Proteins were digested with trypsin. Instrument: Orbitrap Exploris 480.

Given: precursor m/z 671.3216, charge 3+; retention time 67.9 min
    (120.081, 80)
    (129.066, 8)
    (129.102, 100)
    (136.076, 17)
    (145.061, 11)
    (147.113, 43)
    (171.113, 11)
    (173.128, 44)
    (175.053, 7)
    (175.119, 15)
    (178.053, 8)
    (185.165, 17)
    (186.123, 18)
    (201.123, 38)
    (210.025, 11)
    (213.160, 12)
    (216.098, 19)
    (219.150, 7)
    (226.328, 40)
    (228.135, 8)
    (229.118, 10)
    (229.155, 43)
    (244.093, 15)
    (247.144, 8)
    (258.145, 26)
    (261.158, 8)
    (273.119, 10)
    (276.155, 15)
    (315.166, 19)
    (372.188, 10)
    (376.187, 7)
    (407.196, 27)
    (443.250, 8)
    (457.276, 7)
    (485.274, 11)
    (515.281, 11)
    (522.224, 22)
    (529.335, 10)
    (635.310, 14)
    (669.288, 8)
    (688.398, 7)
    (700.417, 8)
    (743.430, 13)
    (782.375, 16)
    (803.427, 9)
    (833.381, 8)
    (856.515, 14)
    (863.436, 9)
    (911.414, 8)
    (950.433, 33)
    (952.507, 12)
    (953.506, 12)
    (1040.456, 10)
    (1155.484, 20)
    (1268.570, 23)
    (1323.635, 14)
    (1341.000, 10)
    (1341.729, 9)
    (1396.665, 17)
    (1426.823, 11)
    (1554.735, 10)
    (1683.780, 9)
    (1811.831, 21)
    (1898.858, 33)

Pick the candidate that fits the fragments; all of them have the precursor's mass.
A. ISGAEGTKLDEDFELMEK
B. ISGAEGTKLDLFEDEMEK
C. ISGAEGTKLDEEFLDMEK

C - ISGAEGTKLDEEFLDMEK.

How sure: almost certain
Assignments:
- imm. F, 120.081
- int(GA), 129.066
- y1-H2O, 129.102
- int(SG), 145.061
- y1, 147.113
- a2, 173.128
- b2, 201.123
- int(SGA), 216.098
- int(LD), 229.118
- b3, 258.145
- int(FL), 261.158
- y2, 276.155
- int(FLD), 376.187
- y3, 407.196
- y4, 522.224
- y5, 635.310
- y6, 782.375
- y14-H2O^2, 833.381
- y7, 911.414
- y8, 1040.456
- y9, 1155.484
- y10, 1268.570
- y11, 1396.665
- y13, 1554.735
- y14, 1683.780
- y16, 1811.831
- y17, 1898.858
Likely interfering peptide: LGGSAVISLEGKPL [z=2] - b2 171.113, b3 228.135, y2 229.155, b4 315.166, b6 485.274, y7 743.430, y8 856.515